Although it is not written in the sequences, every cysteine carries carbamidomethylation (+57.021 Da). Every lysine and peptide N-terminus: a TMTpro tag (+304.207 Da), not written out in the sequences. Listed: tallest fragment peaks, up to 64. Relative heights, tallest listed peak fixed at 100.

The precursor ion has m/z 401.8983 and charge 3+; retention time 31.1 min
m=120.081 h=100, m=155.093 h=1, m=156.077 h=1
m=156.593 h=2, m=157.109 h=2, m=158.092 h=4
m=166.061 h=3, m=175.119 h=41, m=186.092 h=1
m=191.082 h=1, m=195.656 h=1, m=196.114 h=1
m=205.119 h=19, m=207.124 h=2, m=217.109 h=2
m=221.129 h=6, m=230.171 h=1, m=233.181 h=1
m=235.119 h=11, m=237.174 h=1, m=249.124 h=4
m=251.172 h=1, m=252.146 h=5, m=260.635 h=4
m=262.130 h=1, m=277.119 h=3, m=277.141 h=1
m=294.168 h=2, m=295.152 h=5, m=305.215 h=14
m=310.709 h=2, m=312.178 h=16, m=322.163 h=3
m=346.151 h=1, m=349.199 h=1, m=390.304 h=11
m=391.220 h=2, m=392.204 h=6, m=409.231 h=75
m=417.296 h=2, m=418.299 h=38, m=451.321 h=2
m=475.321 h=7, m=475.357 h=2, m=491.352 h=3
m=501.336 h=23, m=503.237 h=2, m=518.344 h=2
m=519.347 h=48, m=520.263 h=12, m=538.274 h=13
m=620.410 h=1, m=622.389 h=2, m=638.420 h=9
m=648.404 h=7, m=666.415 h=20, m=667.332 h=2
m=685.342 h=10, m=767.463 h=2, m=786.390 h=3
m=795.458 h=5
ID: LTFEPHR
ID confidence: 99%
PTMs: only the fixed ones
Calculated mass: 1202.6732 Da
Mass error: -0.1 ppm
Bond coverage: 6 of 6
Organism: Mus musculus
Order not fixed by the main ion series: none
Ion assignments: {"120.081": "imm F", "156.593": "y(2) 2+", "157.109": "y(1)-H2O", "158.092": "y(1)-NH3", "175.119": "y(1)", "205.119": "y(3) 2+", "207.124": "internal PH-CO", "221.129": "internal TF-CO", "235.119": "internal PH", "249.124": "internal TF", "260.635": "y(4)-H2O 2+", "277.119": "internal FE", "294.168": "y(2)-H2O", "295.152": "y(2)-NH3", "305.215": "intact tag", "312.178": "y(2)", "390.304": "a(1)", "391.220": "y(3)-H2O", "392.204": "y(3)-NH3", "409.231": "y(3)", "418.299": "b(1)", "491.352": "a(2)", "501.336": "b(2)-H2O", "519.347": "b(2)", "520.263": "y(4)-H2O", "538.274": "y(4)", "638.420": "a(3)", "648.404": "b(3)-H2O", "666.415": "b(3)", "667.332": "y(5)-H2O", "685.342": "y(5)", "767.463": "a(4)", "786.390": "y(6)", "795.458": "b(4)"}

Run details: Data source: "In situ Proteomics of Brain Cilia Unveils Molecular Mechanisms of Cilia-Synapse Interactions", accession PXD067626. The sample analysed here came from Mus musculus. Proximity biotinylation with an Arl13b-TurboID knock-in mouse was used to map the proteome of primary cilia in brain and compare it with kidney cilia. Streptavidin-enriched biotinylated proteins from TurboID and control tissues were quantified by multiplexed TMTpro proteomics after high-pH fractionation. The protein sample was treated with trypsin for digestion. The technique used to fragment the peptides was HCD.